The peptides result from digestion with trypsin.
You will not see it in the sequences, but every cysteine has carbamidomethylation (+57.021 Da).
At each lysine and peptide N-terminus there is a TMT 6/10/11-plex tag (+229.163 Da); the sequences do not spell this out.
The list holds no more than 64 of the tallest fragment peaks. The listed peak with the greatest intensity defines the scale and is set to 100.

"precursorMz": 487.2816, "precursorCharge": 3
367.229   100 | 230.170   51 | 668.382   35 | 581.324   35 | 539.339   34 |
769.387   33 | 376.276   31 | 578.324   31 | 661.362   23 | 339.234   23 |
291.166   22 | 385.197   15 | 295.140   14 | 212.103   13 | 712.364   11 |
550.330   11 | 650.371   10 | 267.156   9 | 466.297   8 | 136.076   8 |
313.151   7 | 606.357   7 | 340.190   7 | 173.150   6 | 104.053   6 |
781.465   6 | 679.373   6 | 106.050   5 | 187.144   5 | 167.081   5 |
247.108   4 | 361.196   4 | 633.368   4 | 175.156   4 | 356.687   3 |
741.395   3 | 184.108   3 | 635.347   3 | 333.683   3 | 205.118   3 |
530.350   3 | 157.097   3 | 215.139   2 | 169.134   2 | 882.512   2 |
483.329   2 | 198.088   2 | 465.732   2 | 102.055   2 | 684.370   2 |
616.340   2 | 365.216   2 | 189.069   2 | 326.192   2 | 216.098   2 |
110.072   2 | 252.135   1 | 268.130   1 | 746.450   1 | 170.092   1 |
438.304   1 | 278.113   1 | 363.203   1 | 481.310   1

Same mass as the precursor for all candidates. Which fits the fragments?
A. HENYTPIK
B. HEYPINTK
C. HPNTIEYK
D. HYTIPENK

It's C: HPNTIEYK. b and y ions with a match: 2 for A, 2 for B, 9 for C and 2 for D.

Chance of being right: 99%
Identified fragments: 376.276 = y1+ +K | 539.339 = y2+ +Y | 668.382 = y3+ +E | 781.465 = y4+ +I | 882.512 = y5+ +T | 367.229 = b1+ +H | 578.324 = b3+ +PN | 679.373 = b4+ +T | 340.190 = b4++ | 650.371 = y3-H2O+ | 661.362 = b4-H2O+ | 339.234 = a1+ | 550.330 = a3+ | 184.108 = int. PN-CO | 187.144 = int. TI-CO | 198.088 = int. NT-H2O | 212.103 = int. PN | 215.139 = int. TI | 216.098 = int. NT | 295.140 = int. PNT-H2O | 313.151 = int. PNT | 102.055 = E immonium | 110.072 = H immonium | 136.076 = Y immonium | 230.170 = tag ion